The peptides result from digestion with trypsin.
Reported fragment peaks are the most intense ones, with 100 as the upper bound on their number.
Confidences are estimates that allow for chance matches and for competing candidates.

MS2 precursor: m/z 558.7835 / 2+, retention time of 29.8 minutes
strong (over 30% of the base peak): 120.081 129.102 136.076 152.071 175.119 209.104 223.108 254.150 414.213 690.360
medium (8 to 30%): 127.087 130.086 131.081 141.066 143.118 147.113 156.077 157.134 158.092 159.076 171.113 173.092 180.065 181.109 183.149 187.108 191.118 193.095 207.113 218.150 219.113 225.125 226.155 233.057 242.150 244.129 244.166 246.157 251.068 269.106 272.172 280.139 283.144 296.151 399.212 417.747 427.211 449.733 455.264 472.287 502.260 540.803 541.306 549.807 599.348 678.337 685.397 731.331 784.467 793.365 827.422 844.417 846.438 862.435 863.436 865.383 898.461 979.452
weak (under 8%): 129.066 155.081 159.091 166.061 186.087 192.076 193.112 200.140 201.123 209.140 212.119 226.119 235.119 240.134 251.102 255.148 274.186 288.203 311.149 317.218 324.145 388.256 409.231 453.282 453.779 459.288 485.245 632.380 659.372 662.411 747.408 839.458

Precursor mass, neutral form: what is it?
With 1.00728 as the proton mass, (m/z − 1.00728) × 2 = 1115.552 Da.

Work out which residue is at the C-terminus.
Arginine, written R.

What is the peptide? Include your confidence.
FAAHMSPTVR
Match confidence: 0.99

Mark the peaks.
m/z 690.36: y6
m/z 175.12: y1
m/z 414.21: y7^2+
m/z 120.08: imm F
m/z 219.11: b2
m/z 827.42: y7
m/z 472.29: y4
m/z 191.12: a2
m/z 399.21: a4
m/z 158.09: y1-17
m/z 280.14: internal AAH
m/z 898.46: y8
m/z 449.73: y8^2+
m/z 541.31: y5-18
m/z 427.21: b4
m/z 455.26: y4-17
m/z 485.25: y9^2+
m/z 274.19: y2

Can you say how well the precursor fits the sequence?
With a calculated m/z of 558.7846, the error comes to -1.9 ppm.

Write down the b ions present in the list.
b2 and b4.

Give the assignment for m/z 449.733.
m/z 449.733 is assigned as y8^2+, that is, the last 8 residues (AHMSPTVR), charge 2+.

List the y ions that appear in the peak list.
y1, y2, y4, y6, y7, y8 and y9.